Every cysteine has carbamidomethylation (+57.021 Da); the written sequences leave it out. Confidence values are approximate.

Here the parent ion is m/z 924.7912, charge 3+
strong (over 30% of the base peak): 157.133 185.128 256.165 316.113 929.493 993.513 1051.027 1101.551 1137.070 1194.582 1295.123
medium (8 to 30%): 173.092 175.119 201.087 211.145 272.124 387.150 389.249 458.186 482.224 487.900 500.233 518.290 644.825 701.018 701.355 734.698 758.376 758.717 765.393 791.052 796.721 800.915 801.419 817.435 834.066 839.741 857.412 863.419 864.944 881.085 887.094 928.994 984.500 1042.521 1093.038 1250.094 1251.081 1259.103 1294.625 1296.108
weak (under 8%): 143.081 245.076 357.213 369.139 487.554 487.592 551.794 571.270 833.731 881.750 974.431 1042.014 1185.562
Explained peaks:
- 175.119: y1
- 389.249: y3
- 518.290: y4
- 817.435: y7
- 551.794: y9 2+
- 644.825: y11 2+
- 765.393: y13 2+
- 800.915: y14 2+
- 864.944: y15 2+
- 928.994: y16 2+
- 993.513: y17 2+
- 1051.027: y18 2+
- 1101.551: y19 2+
- 1137.070: y20 2+
- 1194.582: y21 2+
- 1259.103: y22 2+
- 839.741: y22 3+
- 1294.625: y23 2+
- 863.419: y23 3+
- 887.094: y24 3+
- 185.128: b2
- 256.165: b3
- 500.233: b5
- 571.270: b6
- 984.500: y17-H2O 2+
- 1042.014: y18-H2O 2+
- 1042.521: y18-NH3 2+
- 1093.038: y19-NH3 2+
- 1250.094: y22-H2O 2+
- 482.224: b5-H2O
- 157.133: a2
- 143.081: int(AA)
- 173.092: int(AT)
- 201.087: int(AE)
- 245.076: int(ED)
- 272.124: int(AAE)
- 316.113: int(AED)
- 387.150: int(AAED)
- 801.419: y14 2+ isotope
- 929.493: y16 2+ isotope
- 1295.123: y23 2+ isotope
Candidate: LAAEDATN[Deamidated]EKQALQGEREGLEETLR
Estimated confidence: 99%
Not ruled out: none close
Molecular formula: C114H190N34O46
Mass error: -2.0 ppm
Matched intensity: 83%
Bond coverage: 18 of 24
Residues the ladder does not order: L13-Q14, G15-E16, R17-E18, G19-E21, T23-L24

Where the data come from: The material is from Homo sapiens. Recorded for this sample: clinical group: histologically normal; time: adult; material: spinal cord; extract: basic reversed-phase peptide fractionation; method: basic reversed-phase fractionation, LTQ Orbitrap Elite; fraction: 18. Digestion of the proteins employed trypsin. Fragmentation used: HCD.